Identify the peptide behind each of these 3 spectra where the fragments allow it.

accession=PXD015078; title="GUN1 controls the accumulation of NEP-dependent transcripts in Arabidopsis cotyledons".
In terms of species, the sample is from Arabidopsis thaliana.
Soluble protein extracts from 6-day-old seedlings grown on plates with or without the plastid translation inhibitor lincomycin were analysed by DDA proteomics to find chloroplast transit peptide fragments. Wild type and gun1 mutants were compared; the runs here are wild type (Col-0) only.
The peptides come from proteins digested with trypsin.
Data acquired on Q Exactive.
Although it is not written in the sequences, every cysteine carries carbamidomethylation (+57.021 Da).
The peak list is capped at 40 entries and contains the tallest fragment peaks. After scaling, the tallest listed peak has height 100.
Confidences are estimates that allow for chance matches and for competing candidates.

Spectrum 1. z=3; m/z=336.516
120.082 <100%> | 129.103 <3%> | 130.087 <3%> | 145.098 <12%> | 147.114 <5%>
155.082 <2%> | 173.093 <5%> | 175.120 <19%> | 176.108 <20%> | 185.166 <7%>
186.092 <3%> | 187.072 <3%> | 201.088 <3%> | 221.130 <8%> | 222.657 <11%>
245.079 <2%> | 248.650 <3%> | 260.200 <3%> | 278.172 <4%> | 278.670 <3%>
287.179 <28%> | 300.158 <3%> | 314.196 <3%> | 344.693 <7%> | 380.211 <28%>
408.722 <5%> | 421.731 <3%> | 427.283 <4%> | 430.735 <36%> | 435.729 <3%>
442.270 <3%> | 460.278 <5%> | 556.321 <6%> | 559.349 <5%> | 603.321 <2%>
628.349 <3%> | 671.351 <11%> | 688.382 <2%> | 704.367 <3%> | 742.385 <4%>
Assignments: y(1) +R 175.120, y(3)++ +LR 222.657, y(4)++ +E 287.179, y(5) +D 688.382, y(5)++ 344.693, y(6)++ +A 380.211, y(7)++ +T 430.735, y(2)-NH3 314.196, y(3)-NH3 427.283, y(4)-NH3 556.321, y(4)-H2O++ 278.172, y(5)-NH3 671.351, y(6)-NH3 742.385, y(7)-H2O++ 421.731, a(2) 221.130, int TA-CO 145.098, int TA-H2O 155.082, int TA 173.093, int AD 187.072, int DE 245.079, imm F 120.082
Peptide call: FTADELRR
Posterior probability: 99%
PTMs: none
Chemical formula: C43H70N14O14
Monoisotopic mass: 1006.5196 Da
Share of listed intensity explained: 78%
Protein match: Elongation factor 2 (LOS1, Q9ASR1)
Protein positions: 4-11
Precursor neutral mass: 1006.526 Da

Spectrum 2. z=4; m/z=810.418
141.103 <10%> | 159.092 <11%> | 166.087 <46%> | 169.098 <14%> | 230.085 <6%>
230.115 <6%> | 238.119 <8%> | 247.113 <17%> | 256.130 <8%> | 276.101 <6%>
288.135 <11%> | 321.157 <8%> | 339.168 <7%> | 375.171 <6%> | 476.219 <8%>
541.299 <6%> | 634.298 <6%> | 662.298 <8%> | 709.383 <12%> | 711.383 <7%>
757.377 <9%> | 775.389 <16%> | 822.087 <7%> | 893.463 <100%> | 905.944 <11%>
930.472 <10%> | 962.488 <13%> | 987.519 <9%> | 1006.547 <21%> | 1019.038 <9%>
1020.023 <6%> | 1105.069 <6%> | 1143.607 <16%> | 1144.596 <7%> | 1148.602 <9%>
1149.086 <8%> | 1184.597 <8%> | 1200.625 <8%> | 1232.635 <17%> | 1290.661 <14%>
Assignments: y(6) 709.383, y(8) +PS 893.463, y(9) +L 1006.547, y(10) +H 1143.607, y(11) +F 1290.661, y(15)++ 905.944, y(16)++ +L 962.488, y(17)++ +L 1019.038, y(19)++ +TA 1105.069, y(20)++ +S 1148.602, y(22)++ +PA 1232.635, y(22)+++ 822.087, b(2) +VM(+15.99) 247.113, b(3) +Q 375.171, b(4) +T 476.219, b(5) +W 662.298, b(6) +L 775.389, b(6)-CH4SO 711.383, b(6)-H2O 757.377, b(11)-H2O 1184.597, int PA-CO 141.103, int PA 169.098, int QT 230.115, int PAS-H2O 238.119, int PAS 256.130, int M(+15.99)Q 276.101, int TW 288.135, int PASTAL 541.299, imm W 159.092
Peptide call: VM(+15.99)QTWLPASTALLEM(+15.99)MIFHLPSPHTAQR
Posterior probability: 55%
Other contenders: VM(+15.99)QTWLPASTALLEMM(+15.99)IFHLPSPHTAQR (prob. 40%)
Too few site-determining ions to place the modification firmly.
Protein match: Elongation factor 2 (LOS1, Q9ASR1)
Protein positions: 321-348
Precursor neutral mass: 3237.643 Da

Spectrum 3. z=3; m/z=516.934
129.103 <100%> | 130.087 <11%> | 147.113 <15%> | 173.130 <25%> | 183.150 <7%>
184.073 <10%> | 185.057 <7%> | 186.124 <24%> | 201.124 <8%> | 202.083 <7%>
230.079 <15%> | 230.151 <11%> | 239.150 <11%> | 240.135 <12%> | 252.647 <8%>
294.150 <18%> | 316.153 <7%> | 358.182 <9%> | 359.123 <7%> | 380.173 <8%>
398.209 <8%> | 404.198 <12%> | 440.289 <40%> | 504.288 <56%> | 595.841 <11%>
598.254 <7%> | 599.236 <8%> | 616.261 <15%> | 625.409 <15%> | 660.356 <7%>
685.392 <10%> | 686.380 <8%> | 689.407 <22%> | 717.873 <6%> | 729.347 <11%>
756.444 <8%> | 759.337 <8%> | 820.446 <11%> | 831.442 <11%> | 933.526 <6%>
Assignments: y(1) +K 147.113, y(2) +M(+15.99) 294.150, y(4) +PL 504.288, y(4)++ 252.647, y(6) +GK 689.407, y(7) +M 820.446, y(8) +L 933.526, y(10)++ +KE 595.841, y(11)++ +E 660.356, y(12)++ +D 717.873, b(2) +ND 230.079, b(3) +E 359.123, b(5) +KE 616.261, b(6) +L 729.347, y(1)-H2O 129.103, y(1)-NH3 130.087, y(2)-CH4SO 230.151, y(4)-CH4SO 440.289, y(6)-CH4SO 625.409, y(7)-CH4SO 756.444, b(5)-H2O 598.254, b(5)-NH3 599.236, a(2) 202.083, int GK 186.124, int PLM(+15.99) 358.182
Peptide call: NDEKELMGKPLM(+15.99)K
Posterior probability: 99%
PTMs: oxidation on M12
Chemical formula: C65H113N17O22S2
Monoisotopic mass: 1547.7688 Da
Share of listed intensity explained: 74%
Protein match: Elongation factor 2 (LOS1, Q9ASR1)
Protein positions: 307-319
Precursor neutral mass: 1547.780 Da